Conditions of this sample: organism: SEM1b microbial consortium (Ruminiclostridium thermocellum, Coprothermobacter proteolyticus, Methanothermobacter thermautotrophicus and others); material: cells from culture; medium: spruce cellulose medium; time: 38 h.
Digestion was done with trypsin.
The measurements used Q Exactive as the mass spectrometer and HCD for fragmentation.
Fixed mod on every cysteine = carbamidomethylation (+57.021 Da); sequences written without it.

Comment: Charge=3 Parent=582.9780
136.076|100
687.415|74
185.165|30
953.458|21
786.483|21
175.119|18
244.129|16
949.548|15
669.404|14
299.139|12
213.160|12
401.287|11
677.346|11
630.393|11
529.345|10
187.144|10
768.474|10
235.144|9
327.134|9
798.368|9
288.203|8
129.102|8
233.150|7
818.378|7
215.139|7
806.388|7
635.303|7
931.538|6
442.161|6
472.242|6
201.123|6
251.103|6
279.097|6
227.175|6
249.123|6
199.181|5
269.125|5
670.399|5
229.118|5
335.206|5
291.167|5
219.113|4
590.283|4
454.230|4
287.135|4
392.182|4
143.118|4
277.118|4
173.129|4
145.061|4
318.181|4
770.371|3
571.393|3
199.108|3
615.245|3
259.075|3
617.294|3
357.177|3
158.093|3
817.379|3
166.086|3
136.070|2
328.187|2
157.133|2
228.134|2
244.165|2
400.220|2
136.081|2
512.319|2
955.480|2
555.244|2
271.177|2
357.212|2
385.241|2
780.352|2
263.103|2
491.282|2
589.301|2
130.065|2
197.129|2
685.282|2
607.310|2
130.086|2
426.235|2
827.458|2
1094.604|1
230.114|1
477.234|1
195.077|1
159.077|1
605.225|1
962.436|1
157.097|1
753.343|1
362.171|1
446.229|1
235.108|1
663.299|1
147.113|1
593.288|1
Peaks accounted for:
175.12: y(1)
288.20: y(2)
401.29: y(3)
529.35: y(4)
630.39: y(5)
687.42: y(6)
786.48: y(7)
949.55: y(8)
145.06: b(2)
244.13: b(3)
357.21: b(4)
472.24: b(5)
635.30: b(6)
798.37: b(7)
158.09: y(1)-NH3
271.18: y(2)-NH3
512.32: y(4)-NH3
669.40: y(6)-H2O
335.21: y(6)-H2O^2+
768.47: y(7)-H2O
931.54: y(8)-H2O
1094.60: y(9)-H2O
454.23: b(5)-H2O
617.29: b(6)-H2O
780.35: b(7)-H2O
607.31: a(6)
770.37: a(7)
129.10: int. GV-CO
157.10: int. GV
159.08: int. GT
185.17: int. VL-CO
199.18: int. II-CO
201.12: int. LD-CO
213.16: int. VL
227.18: int. II
229.12: int. LD
230.11: int. TQ
251.10: int. DY-CO
269.13: int. GTQ-H2O
279.10: int. DY
287.14: int. GTQ
299.14: int. YY-CO
327.13: int. YY
328.19: int. VLD
392.18: int. LDY
400.22: int. GTQI
442.16: int. DYY
555.24: int. LDYY
605.23: int. DYYY
136.08: immonium Y
Putative peptide: SGVLDYYYVGTQIIR, confident
Mods: none | Calculated monoisotopic mass: 1745.8988 Da | Precursor mass error: +7.6 ppm | Explained intensity: 74% | Cleavages seen: 13 of 14